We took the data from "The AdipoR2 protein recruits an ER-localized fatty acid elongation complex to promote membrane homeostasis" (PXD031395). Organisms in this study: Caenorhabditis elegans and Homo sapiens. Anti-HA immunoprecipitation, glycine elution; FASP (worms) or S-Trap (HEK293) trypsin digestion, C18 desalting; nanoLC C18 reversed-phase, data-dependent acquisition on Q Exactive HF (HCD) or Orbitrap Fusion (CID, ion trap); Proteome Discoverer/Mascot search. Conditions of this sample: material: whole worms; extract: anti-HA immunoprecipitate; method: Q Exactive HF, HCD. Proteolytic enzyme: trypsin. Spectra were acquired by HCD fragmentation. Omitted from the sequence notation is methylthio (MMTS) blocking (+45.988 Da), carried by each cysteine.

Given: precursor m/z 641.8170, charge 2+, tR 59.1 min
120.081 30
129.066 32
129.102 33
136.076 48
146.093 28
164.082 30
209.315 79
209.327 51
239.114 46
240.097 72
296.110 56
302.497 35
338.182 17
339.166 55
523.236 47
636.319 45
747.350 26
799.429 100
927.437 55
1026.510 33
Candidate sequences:
  QQVYQLGGICK	confident
Formula: C55H91N15O16S2 | Calculated monoisotopic mass: 1281.6210 Da | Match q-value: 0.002 | From protein: Plakophilin-1 (PKP1, Q13835) | Location: 281-291
Assignments: y1-H2O 129.102, Y immonium 136.076, b2-H2O 239.114, b2-NH3 240.097, y2 296.110, b3-H2O 338.182, b3-NH3 339.166, y5 523.236, y6 636.319, y7-NH3 747.350, y8 927.437, y9 1026.510